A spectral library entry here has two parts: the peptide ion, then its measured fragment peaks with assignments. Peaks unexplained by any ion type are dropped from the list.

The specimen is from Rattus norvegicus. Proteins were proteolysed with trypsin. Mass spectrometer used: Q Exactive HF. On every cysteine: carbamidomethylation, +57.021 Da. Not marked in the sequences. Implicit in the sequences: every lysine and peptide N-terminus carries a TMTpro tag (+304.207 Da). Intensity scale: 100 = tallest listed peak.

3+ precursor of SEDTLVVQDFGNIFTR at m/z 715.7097
120.081 <13> immonium F, 175.119 <11> y1, 228.134 <6> internal VQ, 244.093 <5> internal QD, 276.166 <6> y2,
305.214 <9> intact tag, 319.140 <3> internal FGN, 343.161 <6> internal VQD, 392.246 <3> b1, 406.208 <3> y3-NH3,
423.235 <11> y3, 521.289 <5> b2, 536.318 <5> y4, 636.316 <28> b3, 650.362 <6> y5,
707.383 <26> y6, 709.366 <5> a4, 719.352 <36> b4-H2O, 737.363 <89> b4, 822.451 <14> a5,
832.436 <14> b5-H2O, 837.425 <3> y7-NH3, 850.447 <100> b5, 854.451 <54> y7, 921.521 <4> a6,
949.516 <45> b6, 952.455 <3> y8-NH3, 969.478 <52> y8, 1048.585 <8> b7, 1079.526 <10> y9-H2O,
1080.512 <18> y9-NH3, 1097.537 <47> y9, 1179.584 <3> y10-NH3, 1196.605 <36> y10, 1295.674 <7> y11
Est. probability: 0.99

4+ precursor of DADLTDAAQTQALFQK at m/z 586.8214
120.081 <47> immonium F, 187.071 <3> internal AD, 200.103 <6> internal AQ, 212.103 <5> internal QT-H2O, 217.082 <6> internal TD,
230.113 <9> internal QT, 258.108 <3> internal DAA, 276.134 <4> internal FQ, 283.140 <3> internal AQT-H2O, 288.119 <3> internal TDA,
301.151 <9> internal AQT, 305.214 <5> intact tag, 420.241 <7> b1, 429.210 <2> internal AQTQ, 451.320 <45> y1,
491.279 <9> b2, 561.371 <3> y2-H2O, 562.352 <20> y2-NH3, 579.379 <33> y2, 606.305 <100> b3,
709.420 <3> y3-NH3, 719.390 <43> b4, 726.447 <40> y3, 802.427 <21> b5-H2O, 820.437 <13> b5,
839.531 <12> y4, 910.568 <9> y5, 917.453 <11> b6-H2O, 935.464 <22> b6, 988.491 <7> b7-H2O,
1006.502 <18> b7, 1059.528 <7> b8-H2O, 1077.539 <16> b8, 1139.675 <2> y7, 1187.587 <2> b9-H2O,
1205.598 <3> b9, 1288.634 <6> b10-H2O, 1306.646 <5> b10, 1416.690 <2> b11-H2O, 1487.728 <4> b12-H2O,
1505.740 <6> b12
Est. probability: 0.99